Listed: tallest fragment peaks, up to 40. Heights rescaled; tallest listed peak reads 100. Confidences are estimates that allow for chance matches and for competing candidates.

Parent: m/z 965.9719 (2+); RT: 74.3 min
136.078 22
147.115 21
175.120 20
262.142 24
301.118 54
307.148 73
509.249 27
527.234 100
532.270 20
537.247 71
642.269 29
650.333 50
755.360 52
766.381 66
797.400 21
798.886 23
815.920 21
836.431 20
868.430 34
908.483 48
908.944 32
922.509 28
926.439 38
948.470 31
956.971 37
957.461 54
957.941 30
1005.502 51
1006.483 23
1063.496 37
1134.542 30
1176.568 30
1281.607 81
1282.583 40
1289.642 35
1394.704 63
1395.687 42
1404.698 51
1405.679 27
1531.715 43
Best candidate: DGQVHLFEHILN[Deamidated]GYC[Carbamidomethyl]K, probability 99%
Molecular formula: C86H127N23O26S | Precursor mass error: +12.9 ppm | Cleavages seen: 12 of 15 | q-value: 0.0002 | From protein: WD repeat-containing protein 43 (WDR43, Q15061) | Residues: 293-308 | Organism: Homo sapiens | Observed mass: 1929.929 Da
Peaks accounted for:
147.12: y1
307.15: y2
527.23: y4
642.27: y5
755.36: y6
868.43: y7
1005.50: y8
1134.54: y9
1281.61: y10
1394.70: y11
1531.72: y12
766.38: y12++
815.92: y13++
301.12: b3
537.25: b5
650.33: b6
797.40: b7
926.44: b8
1063.50: b9
1176.57: b10
1289.64: b11
1404.70: b12
509.25: a5
956.97: p-H2O++
957.46: p-NH3++
136.08: Imm-Y

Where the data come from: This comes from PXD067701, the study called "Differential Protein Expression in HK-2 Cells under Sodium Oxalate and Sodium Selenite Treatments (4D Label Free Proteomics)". The sample material stems from Homo sapiens. The sample: strain: HK-2; material: cells. The enzyme used for digestion was trypsin. Instrument and fragmentation method: Q Exactive, HCD.